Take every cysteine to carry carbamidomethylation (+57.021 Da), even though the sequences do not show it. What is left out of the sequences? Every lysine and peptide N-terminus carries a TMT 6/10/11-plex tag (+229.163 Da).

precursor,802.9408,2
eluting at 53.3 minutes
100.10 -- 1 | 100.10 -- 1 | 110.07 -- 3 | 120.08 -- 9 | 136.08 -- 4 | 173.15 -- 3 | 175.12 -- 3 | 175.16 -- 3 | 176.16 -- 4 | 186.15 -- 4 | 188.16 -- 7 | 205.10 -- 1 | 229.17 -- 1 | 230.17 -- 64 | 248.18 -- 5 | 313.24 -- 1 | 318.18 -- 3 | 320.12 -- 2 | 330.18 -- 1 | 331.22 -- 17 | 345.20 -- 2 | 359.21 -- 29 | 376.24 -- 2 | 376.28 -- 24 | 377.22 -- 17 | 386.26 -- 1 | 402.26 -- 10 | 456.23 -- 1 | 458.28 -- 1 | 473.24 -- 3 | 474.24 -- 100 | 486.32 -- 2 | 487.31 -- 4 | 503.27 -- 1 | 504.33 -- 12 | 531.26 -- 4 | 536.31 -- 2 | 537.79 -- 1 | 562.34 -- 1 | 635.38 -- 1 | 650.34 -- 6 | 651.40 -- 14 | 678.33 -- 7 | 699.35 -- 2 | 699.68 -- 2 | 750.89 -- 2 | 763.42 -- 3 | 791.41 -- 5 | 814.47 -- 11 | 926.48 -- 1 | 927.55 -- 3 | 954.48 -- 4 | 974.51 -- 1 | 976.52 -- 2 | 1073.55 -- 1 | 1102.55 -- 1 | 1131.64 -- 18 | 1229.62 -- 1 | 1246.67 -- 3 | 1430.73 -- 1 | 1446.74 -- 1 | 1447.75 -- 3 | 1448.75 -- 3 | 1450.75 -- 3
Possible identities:
1) EN[+0.9840]GFIYFQK (99%)
Error: +1.2 ppm
Intensity explained: 77%
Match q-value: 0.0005
Protein match: BRO1 domain-containing protein BROX (Brox, Q8K2Q7)
Protein positions: 326-334
Order not shown by the fragments: none
Peaks accounted for:
mz,ion
376.28,y1
504.33,y2
651.40,y3
814.47,y4
927.55,y5
1131.64,y7
1246.67,y8
359.21,b1
474.24,b2
531.26,b3
678.33,b4
791.41,b5
954.48,b6
486.32,y2-H2O
487.31,y2-NH3
456.23,b2-H2O
331.22,a1
503.27,a3
650.34,a4
763.42,a5
926.48,a6
205.10,internal GF
318.18,internal GFI
320.12,internal N[+0.9840]GF
120.08,imm F
136.08,imm Y
230.17,cleaved tag

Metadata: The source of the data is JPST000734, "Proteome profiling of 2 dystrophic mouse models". Sample origin: Mus musculus. Sample details: strain: C57BL/6 background; material: tibialis anterior muscle; health: mixed: healthy and Duchenne muscular dystrophy models; time: 16 weeks of age; multiplexed genotypes: wild type, mdx, mdx52 (3 mice each); fraction: IEF fraction 23. Cleavage enzyme: trypsin. The spectra come from Q Exactive, and fragmentation was by HCD.